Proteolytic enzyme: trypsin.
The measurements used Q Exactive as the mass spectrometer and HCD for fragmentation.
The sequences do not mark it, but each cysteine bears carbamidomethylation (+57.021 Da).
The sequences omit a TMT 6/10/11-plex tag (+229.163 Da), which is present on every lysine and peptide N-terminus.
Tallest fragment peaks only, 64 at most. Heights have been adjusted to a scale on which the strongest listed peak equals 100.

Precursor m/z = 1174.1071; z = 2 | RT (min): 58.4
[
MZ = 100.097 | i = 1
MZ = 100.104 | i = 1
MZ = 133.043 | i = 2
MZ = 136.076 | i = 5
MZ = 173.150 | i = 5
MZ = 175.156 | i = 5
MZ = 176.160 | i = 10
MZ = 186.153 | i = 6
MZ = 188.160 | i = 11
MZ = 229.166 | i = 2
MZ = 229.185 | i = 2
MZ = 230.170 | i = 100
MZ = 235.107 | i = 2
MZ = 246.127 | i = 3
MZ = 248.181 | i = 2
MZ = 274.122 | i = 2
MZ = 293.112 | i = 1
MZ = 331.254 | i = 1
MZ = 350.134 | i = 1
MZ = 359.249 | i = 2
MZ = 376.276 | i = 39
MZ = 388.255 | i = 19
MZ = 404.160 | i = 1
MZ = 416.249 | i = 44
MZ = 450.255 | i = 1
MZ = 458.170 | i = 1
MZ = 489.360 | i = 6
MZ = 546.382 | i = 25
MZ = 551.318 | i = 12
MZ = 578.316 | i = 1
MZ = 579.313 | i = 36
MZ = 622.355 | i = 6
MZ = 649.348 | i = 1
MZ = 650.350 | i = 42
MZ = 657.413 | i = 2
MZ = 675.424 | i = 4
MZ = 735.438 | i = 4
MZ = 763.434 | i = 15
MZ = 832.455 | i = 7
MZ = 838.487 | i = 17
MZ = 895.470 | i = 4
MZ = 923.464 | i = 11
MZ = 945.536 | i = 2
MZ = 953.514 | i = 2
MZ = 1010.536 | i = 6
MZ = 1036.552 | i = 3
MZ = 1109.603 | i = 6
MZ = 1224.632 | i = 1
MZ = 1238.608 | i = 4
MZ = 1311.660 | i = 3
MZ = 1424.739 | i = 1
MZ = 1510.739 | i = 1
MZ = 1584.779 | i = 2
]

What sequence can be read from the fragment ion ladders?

The precursor appears at m/z 1174.1071 with charge 2+; its neutral mass is 2346.200 Da.

The y series is read from the C-terminus and starts from water plus a proton (19.018):
y1 376.276: +357.258 = K(+229.16)
y2 489.360: +113.084 = L/I
y3 546.382: +57.022 = G
y4 675.424: +129.042 = E
y5 838.487: +163.063 = Y
y6 953.514: +115.027 = D
y7 1010.536: +57.022 = G
y8 1109.603: +99.067 = V
y9 1224.632: +115.029 = D
y10 1311.660: +87.028 = S
y11 1424.739: +113.079 = L/I
y12 1584.779: +160.040 = C(+57.02)
How far from the last y ion to MH+? 762.43 = an unread stretch

b series, read from the N-terminus, beginning at a proton (1.007):
b1 416.249: +415.242 = W with the terminal +229.16
b2 579.313: +163.064 = Y
b3 650.350: +71.037 = A
b4 763.434: +113.084 = L/I
b5 923.464: +160.030 = C(+57.02)
b6 1036.552: +113.088 = L/I
b8 1238.608: +202.056 = a gap that could be D + S

This spectrum was matched to WYAICISDVGDYEGIK, which has a computed mass of 2346.197 Da. The mass differences alone cannot distinguish L from I.

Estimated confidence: secure, 99%
Identified fragments: 133.043 = immonium C(cam) | 136.076 = immonium Y | 230.170 = whole tag | 235.107 = internal-YA | 246.127 = internal-IC-CO | 274.122 = internal-IC | 293.112 = internal-YE | 350.134 = internal-YEG | 359.249 = y1-NH3 | 376.276 = y1 | 388.255 = a1 | 416.249 = b1 | 489.360 = y2 | 546.382 = y3 | 551.318 = a2 | 579.313 = b2 | 622.355 = a3 | 650.350 = b3 | 657.413 = y4-H2O | 675.424 = y4 | 735.438 = a4 | 763.434 = b4 | 838.487 = y5 | 895.470 = a5 | 923.464 = b5 | 953.514 = y6 | 1010.536 = y7 | 1036.552 = b6 | 1109.603 = y8 | 1224.632 = y9 | 1238.608 = b8 | 1311.660 = y10 | 1424.739 = y11 | 1584.779 = y12